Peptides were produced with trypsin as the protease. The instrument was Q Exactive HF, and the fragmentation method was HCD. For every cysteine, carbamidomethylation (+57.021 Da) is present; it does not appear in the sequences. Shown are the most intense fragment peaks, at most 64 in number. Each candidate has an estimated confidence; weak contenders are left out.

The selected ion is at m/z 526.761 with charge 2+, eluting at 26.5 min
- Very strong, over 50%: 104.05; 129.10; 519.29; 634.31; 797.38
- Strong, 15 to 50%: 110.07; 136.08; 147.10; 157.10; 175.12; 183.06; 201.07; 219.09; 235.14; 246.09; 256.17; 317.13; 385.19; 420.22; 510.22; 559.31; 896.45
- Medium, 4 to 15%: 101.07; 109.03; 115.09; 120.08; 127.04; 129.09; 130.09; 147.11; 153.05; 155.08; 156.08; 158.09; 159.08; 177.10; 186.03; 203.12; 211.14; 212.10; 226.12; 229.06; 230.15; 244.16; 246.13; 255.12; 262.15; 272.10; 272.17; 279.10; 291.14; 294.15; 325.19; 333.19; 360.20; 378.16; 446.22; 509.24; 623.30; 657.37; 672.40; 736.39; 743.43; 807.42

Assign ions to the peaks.
147.11 -> y1+ +K, 294.15 -> y2+ +M[Oxidation], 510.22 -> y4+ +SE, 623.30 -> y5+ +L, 736.39 -> y6+ +L, 807.42 -> y7+ +A, 246.09 -> b2+ +MN, 317.13 -> b3+ +A, 129.10 -> y1-H2O+, 130.09 -> y1-NH3+, 230.15 -> y2-CH4SO+, 446.22 -> y4-CH4SO+, 559.31 -> y5-CH4SO+, 743.43 -> y7-CH4SO+, 229.06 -> b2-NH3+, 104.05 -> immonium M

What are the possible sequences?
{"MNALLSEM[Oxidation]K": 0.99}
Probably mixed in: GVVYDVSASR (2+), giving 157.10 -> b2+, 175.12 -> y1+, 256.17 -> b3+, 262.15 -> y2+, 333.19 -> y3+, 420.22 -> y4+, 519.29 -> y5+, 634.31 -> y6+, 797.38 -> y7+, 896.45 -> y8+